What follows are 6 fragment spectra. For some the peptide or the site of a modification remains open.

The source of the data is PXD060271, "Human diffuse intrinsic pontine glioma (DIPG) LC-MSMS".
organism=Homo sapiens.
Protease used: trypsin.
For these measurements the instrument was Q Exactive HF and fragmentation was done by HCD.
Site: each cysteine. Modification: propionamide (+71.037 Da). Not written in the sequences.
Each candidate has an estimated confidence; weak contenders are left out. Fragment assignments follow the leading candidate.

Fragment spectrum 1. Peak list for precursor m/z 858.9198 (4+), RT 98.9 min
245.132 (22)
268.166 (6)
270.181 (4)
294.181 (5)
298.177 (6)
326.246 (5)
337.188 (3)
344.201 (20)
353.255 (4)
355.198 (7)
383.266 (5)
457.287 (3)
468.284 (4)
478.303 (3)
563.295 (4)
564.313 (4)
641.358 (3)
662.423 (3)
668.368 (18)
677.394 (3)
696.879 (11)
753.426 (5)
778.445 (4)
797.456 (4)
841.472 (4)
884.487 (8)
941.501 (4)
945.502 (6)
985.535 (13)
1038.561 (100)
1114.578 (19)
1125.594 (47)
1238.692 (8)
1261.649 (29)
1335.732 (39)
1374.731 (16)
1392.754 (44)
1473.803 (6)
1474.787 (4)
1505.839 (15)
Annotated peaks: no assignments
Best candidate: LFQVSTLDAALSGTLSGVEGFTSQEDQEM[+15.9949]LSR
P(correct): 0.50

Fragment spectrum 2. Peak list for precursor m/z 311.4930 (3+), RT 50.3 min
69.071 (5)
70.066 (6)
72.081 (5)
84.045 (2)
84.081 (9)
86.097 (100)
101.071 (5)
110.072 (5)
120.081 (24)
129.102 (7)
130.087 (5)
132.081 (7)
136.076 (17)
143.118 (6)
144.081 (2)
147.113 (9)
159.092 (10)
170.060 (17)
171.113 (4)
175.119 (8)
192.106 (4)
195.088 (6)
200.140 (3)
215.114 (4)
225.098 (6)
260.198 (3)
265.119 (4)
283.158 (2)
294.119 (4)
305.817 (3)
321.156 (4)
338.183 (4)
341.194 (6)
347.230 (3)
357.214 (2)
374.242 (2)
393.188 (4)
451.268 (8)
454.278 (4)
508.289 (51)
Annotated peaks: immonium E-H2O 84.045 | immonium K-NH3 84.081 | immonium L/I 86.097 | immonium H 110.072 | y1-H2O 129.102 | y1-NH3 130.087 | immonium Y 136.076 | LG-CO internal 143.118 | y1 147.113 | immonium W 159.092 | LG internal 171.113 | GH internal 195.088 | y5-H2O^2+ 283.158 | precursor-NH3^3+ 305.817 | y3 341.194 | y4 454.278
Best candidate: WYELGHK
P(correct): 0.95
Intensity explained: 51% | Protein: Aspartyl/asparaginyl beta-hydroxylase (ASPH, Q12797) | Protein's organism: Homo sapiens

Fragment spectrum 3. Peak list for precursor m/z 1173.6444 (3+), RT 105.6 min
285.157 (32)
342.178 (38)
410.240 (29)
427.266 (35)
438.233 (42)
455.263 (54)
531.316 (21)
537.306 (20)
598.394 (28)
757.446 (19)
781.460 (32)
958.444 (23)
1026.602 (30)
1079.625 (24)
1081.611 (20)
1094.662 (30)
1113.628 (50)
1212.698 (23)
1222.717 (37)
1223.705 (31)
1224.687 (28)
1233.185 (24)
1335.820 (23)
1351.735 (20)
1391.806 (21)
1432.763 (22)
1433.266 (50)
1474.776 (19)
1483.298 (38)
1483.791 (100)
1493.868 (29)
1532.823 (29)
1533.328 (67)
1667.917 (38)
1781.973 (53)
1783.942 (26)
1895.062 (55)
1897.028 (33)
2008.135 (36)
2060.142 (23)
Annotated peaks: GNI internal 285.157 | b4 342.178 | a5 427.266 | b5-NH3 438.233 | b5 455.263 | y5 531.316 | b6-NH3 537.306 | y7 781.460 | y10 1094.662 | y11 1222.717 | y12 1335.820 | y26^2+ 1432.763 | y26^2+ 13C 1433.266 | y27-NH3^2+ 1474.776 | y27^2+ 1483.298 | y27^2+ 13C 1483.791 | y14 1493.868 | y28^2+ 1532.823 | y28^2+ 13C 1533.328 | y15 1667.917 | y16 1781.973 | y17 1895.062 | y18 2008.135
Best candidate: AVGNIVTGDDIQTQVILNCSALQSLLHLLSSPK
P(correct): 0.90
Intensity explained: 67% | Protein: Importin subunit alpha-5 (KPNA1, P52294) | Protein's organism: Homo sapiens

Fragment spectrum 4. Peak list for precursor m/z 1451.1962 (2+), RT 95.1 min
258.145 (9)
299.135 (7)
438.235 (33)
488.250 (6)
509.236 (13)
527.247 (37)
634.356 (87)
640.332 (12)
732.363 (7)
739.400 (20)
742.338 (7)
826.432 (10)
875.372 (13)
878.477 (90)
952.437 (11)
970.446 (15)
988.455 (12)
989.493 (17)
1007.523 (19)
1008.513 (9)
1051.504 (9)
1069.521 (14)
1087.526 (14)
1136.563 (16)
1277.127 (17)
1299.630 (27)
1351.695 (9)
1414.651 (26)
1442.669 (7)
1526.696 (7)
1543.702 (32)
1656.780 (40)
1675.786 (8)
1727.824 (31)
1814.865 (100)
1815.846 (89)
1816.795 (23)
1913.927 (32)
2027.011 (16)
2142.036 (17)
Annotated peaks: y2-NH3 258.145 | SPGG internal 299.135 | y3 438.235 | PVYQ internal 488.250 | PGGSLD internal 527.247 | y5 634.356 | b9-H2O 742.338 | b10 875.372 | y7 878.477 | b11-H2O 970.446 | b11 988.455 | y8 1007.523 | b12-H2O 1069.521 | b12 1087.526 | y9 1136.563 | y23^2+ 1277.127 | y10 1299.630 | y11 1414.651 | precursor-NH3^2+ 1442.669 | y12 1543.702 | y13 1656.780 | y14 1727.824 | y15 1814.865 | y16 1913.927 | y17 2027.011 | y18 2142.036
Best candidate: SSSSPGGSLDLVSALEDYEEPFPVYQK
P(correct): 0.99
Intensity explained: 75%

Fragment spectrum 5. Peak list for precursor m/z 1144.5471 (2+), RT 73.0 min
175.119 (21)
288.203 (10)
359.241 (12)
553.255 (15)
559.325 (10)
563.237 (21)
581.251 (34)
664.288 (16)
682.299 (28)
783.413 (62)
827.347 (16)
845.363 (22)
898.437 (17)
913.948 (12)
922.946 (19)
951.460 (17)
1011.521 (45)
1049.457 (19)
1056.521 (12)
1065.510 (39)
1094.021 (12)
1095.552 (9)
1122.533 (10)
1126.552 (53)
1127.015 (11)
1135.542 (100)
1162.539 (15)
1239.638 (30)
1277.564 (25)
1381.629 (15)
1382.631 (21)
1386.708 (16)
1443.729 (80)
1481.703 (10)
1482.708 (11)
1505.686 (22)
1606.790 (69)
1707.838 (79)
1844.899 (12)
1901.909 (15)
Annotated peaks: y1 175.119 | y2 288.203 | y3 359.241 | a6 553.255 | y5 559.325 | b6-H2O 563.237 | b6 581.251 | b7-H2O 664.288 | b7 682.299 | y7 783.413 | b8-H2O 827.347 | b8 845.363 | y8 898.437 | y16-H2O^2+ 913.948 | y16^2+ 922.946 | y17^2+ 951.460 | y9 1011.521 | b10 1049.457 | y19^2+ 1065.510 | y20^2+ 1094.021 | y10 1126.552 | precursor-H2O^2+ 1135.542 | b11 1162.539 | y11 1239.638 | b12 1277.564 | y12 1386.708 | y13 1443.729 | b14 1505.686 | y14 1606.790 | y15 1707.838 | y16 1844.899 | y17 1901.909
Best candidate: TGPMGHTYGFIDLDSHAEALR
P(correct): 0.99
Intensity explained: 91% | Protein: RNA-binding protein 6 (RBM6, P78332) | Protein's organism: Homo sapiens

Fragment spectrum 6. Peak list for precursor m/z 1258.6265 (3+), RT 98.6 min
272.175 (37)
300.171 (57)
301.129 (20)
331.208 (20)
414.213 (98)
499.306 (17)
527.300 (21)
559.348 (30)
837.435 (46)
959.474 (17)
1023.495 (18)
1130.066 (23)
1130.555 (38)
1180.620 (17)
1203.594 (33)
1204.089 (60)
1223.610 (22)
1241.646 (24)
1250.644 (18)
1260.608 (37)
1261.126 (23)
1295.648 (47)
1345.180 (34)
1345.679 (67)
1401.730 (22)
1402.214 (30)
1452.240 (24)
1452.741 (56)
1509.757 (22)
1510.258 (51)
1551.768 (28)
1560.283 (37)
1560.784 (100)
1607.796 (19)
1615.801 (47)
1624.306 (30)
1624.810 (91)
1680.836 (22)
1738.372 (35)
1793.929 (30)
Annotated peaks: a2 272.175 | b2 300.171 | WN internal 301.129 | b3 414.213 | a4 499.306 | b4 527.300 | y5 559.348 | y7 837.435 | y9 1023.495 | y21^2+ 1130.066 | y22^2+ 1203.594 | y22^2+ 13C 1204.089 | y11 1223.610 | y24^2+ 1295.648 | y25^2+ 1345.180 | y25^2+ 13C 1345.679 | y26^2+ 1401.730 | y27^2+ 1452.240 | y27^2+ 13C 1452.741 | y28^2+ 1509.757 | y28^2+ 13C 1510.258 | y29-NH3^2+ 1551.768 | y29^2+ 1560.283 | y29^2+ 13C 1560.784 | y30-NH3^2+ 1615.801 | y30^2+ 1624.306 | y30^2+ 13C 1624.810 | y31^2+ 1680.836
Best candidate: LWNIQTDTLVAIFGGVEGHRDEVLSADYDLLGEK
P(correct): 0.90
Intensity explained: 79% | Protein: Polycomb protein EED (EED, O75530) | Protein's organism: Homo sapiens